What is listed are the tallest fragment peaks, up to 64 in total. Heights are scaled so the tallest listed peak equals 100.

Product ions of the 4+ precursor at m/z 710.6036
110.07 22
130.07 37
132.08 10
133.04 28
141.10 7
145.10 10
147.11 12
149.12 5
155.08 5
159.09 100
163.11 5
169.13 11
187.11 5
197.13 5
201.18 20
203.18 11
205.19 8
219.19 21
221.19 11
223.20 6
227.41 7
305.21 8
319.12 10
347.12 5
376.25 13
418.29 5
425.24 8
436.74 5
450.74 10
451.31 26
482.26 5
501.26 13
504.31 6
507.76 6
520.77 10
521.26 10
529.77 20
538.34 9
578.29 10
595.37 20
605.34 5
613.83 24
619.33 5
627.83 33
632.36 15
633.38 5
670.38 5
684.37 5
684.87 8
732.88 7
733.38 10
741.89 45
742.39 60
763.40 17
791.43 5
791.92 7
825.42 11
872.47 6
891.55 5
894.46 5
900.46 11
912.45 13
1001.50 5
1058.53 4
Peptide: [+304.2054]-AQQMHTGPVLDVC[+57.0215]WSDDGSK[+304.2054], 99%
Modified residues: an iTRAQ 8-plex tag on the N-terminus, carbamidomethylation on C13 and an iTRAQ 8-plex tag on K20
Theoretical neutral mass: 2838.3890 Da
Error: -1.3 ppm
Share of listed intensity explained: 70%
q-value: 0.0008
From protein: Rae1 protein homolog (RAE1, A0A8C2NXI1)
Measured neutral mass: 2838.385 Da
Order taken from the database: C13-W14
Fragment ions: 110.07 is imm(H), 133.04 is imm(C(cam)), 155.08 is int GP, 159.09 is imm(W), 169.13 is int PV-CO, 197.13 is int PV, 305.21 is intact tag, 347.12 is int C[+57.0215]W, 376.25 is b1, 425.24 is int PVLD, 450.74 is b5^2, 451.31 is y1, 501.26 is b6^2, 504.31 is b2, 520.77 is b7-H2O^2, 521.26 is b7-NH3^2, 529.77 is b7^2, 538.34 is y2, 578.29 is b8^2, 595.37 is y3, 619.33 is b9-NH3^2, 627.83 is b9^2, 632.36 is b3, 684.37 is b10^2, 684.87 is b10^2 M+1, 732.88 is b11-H2O^2, 733.38 is b11-NH3^2, 741.89 is b11^2, 742.39 is b11^2 M+1, 763.40 is b4, 791.43 is b12^2, 825.42 is y5, 894.46 is y6-H2O, 900.46 is b5, 912.45 is y6, 1001.50 is b6, 1058.53 is b7

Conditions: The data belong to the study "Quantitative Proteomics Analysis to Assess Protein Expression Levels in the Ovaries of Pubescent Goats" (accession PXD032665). Taxon: Capra hircus. Sample conditions: strain: Anhui white goat; material: ovary; itraq mix: prepubertal and pubertal ovaries. Cleavage enzyme: trypsin. MS/MS acquired on Q Exactive HF.